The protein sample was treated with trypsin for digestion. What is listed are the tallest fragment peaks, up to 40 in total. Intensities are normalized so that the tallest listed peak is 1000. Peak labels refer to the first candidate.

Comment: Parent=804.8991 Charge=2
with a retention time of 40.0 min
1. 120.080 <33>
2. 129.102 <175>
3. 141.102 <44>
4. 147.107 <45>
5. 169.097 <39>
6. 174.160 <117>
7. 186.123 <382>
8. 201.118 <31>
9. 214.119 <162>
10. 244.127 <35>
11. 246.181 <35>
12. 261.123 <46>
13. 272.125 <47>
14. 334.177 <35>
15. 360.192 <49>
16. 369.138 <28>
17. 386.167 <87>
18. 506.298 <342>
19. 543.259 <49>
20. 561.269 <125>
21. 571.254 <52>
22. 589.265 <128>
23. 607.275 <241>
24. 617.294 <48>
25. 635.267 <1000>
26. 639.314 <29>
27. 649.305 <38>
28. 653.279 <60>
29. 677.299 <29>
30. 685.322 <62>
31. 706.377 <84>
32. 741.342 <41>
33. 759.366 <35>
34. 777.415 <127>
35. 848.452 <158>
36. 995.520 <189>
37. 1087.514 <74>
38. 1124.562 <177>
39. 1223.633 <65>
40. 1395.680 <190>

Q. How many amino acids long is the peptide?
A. 15 residues long.

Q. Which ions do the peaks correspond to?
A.
- y2 +VK, 246.181
- y4 +PY, 506.298
- y6 +AE, 706.377
- y7 +A, 777.415
- y8 +A, 848.452
- y9 +F, 995.520
- y10 +E, 1124.562
- y11 +V, 1223.633
- y13 +GD, 1395.680
- b2 +NV, 214.119
- b4 +GD, 386.167
- y1-H2O, 129.102
- b4-NH3, 369.138
- a2, 186.123
- int(PY), 261.123
- int(VGD), 272.125
- int(PYV), 360.192
- Imm-F, 120.080

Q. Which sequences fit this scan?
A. NVGDVEFAAAEPYVK
Certainty: near certain

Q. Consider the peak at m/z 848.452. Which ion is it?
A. The ion at m/z 848.452 is y8, corresponding to the last 8 residues (AAAEPYVK), charge 1+.

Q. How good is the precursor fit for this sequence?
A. Calc. m/z 804.8988, error +0.3 ppm.